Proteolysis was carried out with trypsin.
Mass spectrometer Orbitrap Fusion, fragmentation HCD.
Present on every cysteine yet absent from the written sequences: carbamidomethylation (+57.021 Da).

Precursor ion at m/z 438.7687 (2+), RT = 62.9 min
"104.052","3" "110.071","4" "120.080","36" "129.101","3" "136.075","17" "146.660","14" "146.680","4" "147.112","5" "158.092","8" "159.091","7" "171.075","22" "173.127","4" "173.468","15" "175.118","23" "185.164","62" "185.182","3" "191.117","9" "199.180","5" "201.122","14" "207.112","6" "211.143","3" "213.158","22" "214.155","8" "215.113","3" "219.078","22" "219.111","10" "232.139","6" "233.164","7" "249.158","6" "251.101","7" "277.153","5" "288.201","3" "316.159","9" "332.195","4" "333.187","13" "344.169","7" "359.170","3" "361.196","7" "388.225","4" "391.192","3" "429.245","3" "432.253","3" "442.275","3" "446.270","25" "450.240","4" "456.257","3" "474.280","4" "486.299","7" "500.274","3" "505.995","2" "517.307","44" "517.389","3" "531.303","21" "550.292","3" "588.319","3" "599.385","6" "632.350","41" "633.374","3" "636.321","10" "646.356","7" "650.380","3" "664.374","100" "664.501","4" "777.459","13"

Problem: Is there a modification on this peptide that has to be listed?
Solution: None to report.

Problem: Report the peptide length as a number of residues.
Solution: Its length is 8 residues.

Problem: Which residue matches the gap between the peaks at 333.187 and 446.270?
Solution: The observed gap, 113.083, agrees with the residue mass of leucine or isoleucine (L/I), 113.084.

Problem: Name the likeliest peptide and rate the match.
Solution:
1. VLFALTGR (confidence 0.99)

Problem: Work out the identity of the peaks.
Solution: 175.118 y1 | 232.139 y2 | 333.187 y3 | 446.270 y4 | 517.307 y5 | 664.374 y6 | 777.459 y7 | 213.158 b2 | 158.092 y1-NH3 | 215.113 y2-NH3 | 316.159 y3-NH3 | 429.245 y4-NH3 | 185.164 a2 | 191.117 internal FA-CO | 219.111 internal FA | 332.195 internal LFA | 120.080 immonium F

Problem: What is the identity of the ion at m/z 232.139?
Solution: m/z 232.139 is assigned as y2, that is, the last 2 residues (GR), charge 1+.

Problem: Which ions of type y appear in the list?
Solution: y1, y2, y3, y4, y5, y6 and y7.